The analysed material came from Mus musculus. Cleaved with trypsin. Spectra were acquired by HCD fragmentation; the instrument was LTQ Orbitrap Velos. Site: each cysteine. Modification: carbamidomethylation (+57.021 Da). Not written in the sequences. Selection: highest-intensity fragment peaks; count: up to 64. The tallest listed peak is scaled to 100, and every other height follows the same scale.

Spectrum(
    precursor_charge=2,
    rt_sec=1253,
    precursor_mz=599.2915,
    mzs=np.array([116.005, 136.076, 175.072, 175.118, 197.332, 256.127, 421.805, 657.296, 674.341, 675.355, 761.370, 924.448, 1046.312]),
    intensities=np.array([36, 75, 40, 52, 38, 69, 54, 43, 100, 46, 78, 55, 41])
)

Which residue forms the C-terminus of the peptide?
Arginine, written R.

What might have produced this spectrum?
{"SSVYSPESSVR": "99%"}

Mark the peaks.
136.076 is imm Y; 175.072 is b2; 175.118 is y1; 256.127 is b3-H2O; 674.341 is y6; 761.370 is y7; 924.448 is y8